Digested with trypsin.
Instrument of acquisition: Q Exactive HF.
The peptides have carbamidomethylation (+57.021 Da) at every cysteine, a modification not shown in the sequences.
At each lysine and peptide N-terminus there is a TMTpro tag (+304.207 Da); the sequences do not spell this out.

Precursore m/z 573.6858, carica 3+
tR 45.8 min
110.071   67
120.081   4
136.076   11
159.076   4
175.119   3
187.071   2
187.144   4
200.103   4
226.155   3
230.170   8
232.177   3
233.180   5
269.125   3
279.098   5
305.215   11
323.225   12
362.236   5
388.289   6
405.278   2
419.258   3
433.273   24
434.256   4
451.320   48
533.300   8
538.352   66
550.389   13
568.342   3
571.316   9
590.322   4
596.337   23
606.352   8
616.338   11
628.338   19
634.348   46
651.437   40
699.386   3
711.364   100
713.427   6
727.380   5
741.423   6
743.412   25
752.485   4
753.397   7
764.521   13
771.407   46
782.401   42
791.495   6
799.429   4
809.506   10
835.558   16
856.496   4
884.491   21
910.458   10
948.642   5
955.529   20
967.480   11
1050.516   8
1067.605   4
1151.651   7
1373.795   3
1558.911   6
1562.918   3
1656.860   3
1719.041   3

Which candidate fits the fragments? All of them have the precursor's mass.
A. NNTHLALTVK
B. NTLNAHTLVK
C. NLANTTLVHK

Answer: A

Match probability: 99%
Peak identities: immonium H 110.071 | cleaved tag 305.215 | b1 419.258 | y1 451.320 | b2 533.300 | y2 550.389 | a3 606.352 | b3-H2O 616.338 | b3 634.348 | y3 651.437 | a4 743.412 | b4-H2O 753.397 | y4 764.521 | b4 771.407 | y5 835.558 | a5 856.496 | b5 884.491 | y6 948.642 | b6 955.529 | b8-H2O 1151.651 | p 1719.041
Probable second peptide in the scan: GAYDAQGTLSK/3 at m/z 573.66, with b2 433.273 | y2 538.352 | b3 596.337 | b4 711.364 | y4 752.485 | b5 782.401 | y5 809.506 | b6 910.458 | b7 967.480